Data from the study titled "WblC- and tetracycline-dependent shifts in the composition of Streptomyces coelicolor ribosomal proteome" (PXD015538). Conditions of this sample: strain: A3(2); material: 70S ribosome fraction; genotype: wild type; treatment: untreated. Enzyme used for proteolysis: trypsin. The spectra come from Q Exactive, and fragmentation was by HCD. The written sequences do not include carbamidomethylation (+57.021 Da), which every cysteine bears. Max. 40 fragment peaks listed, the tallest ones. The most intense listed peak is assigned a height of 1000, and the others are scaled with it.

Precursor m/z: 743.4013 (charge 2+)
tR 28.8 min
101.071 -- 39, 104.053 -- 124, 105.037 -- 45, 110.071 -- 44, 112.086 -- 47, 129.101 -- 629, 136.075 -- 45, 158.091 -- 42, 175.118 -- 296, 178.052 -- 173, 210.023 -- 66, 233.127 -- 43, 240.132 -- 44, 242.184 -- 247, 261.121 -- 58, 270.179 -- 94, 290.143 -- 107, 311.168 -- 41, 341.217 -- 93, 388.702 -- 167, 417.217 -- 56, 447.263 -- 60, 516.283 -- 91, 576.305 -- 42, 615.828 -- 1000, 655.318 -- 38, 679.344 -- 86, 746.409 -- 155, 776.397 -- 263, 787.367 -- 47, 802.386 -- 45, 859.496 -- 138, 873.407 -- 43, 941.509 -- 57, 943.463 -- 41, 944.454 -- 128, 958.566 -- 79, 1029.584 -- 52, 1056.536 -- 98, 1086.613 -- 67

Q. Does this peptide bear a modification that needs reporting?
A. Negative.

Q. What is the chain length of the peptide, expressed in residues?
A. Residues: 15.

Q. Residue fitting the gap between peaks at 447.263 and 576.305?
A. A gap of 129.042 fits glutamate (E), residue mass 129.043.

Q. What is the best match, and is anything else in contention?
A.
- VGDQGAVLGIESGKR	almost certain, 99%

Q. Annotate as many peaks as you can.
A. 101.07 (imm(Q)); 112.09 (imm(R-NH3)); 129.10 (a2); 158.09 (y1-NH3); 175.12 (y1); 270.18 (internal VLG); 341.22 (internal GAVL); 447.26 (y4); 576.31 (y5); 746.41 (y7); 859.50 (y8); 958.57 (y9); 1029.58 (y10); 1086.61 (y11)

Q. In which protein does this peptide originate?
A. Uncharacterized RNA methyltransferase SCO5901 (SCO5901, O54099), residues 330 to 344.

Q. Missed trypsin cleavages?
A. The missed-cleavage count is 1, with no cut after K14.

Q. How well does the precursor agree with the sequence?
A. Error in ppm: -4.5 (calculated m/z 743.4046).